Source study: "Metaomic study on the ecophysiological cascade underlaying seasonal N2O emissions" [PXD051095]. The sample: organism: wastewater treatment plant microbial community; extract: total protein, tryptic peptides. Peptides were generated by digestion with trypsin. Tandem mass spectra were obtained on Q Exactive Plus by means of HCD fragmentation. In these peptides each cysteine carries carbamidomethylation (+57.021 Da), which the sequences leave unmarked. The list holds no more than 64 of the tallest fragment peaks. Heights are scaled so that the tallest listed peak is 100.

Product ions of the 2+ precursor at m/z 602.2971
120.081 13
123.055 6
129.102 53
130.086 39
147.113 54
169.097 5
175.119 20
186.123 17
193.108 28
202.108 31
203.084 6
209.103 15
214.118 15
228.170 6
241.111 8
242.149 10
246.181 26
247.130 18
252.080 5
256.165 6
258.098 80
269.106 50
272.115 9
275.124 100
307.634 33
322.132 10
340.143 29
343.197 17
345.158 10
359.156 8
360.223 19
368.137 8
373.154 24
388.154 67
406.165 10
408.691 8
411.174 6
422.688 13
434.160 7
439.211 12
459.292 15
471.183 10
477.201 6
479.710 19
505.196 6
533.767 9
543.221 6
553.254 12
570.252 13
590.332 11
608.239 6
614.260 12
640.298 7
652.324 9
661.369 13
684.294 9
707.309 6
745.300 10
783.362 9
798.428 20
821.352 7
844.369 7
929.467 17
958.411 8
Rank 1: HHMHAMVNVK (0.99)
Modified residues: none
Calculated mass: 1202.5801 Da
Bond coverage: 9 of 9
Observed mass: 1202.580 Da
Interpreted peaks: 147.113 y1, 246.181 y2, 360.223 y3, 459.292 y4, 590.332 y5, 661.369 y6, 798.428 y7, 929.467 y8, 533.767 y9^2, 275.124 b2, 406.165 b3, 543.221 b4, 614.260 b5, 307.634 b5^2, 745.300 b6, 373.154 b6^2, 844.369 b7, 422.688 b7^2, 958.411 b8, 479.710 b8^2, 129.102 y1-H2O, 130.086 y1-NH3, 228.170 y2-H2O, 343.197 y3-NH3, 388.154 b3-H2O, 247.130 a2, 186.123 int(VN-CO), 203.084 int(AM), 209.103 int(HA), 214.118 int(VN), 241.111 int(HM-CO), 269.106 int(HM), 340.143 int(MHA), 345.158 int(MVN), 439.211 int(HAMV), 471.183 int(MHAM), 477.201 int(HMHA)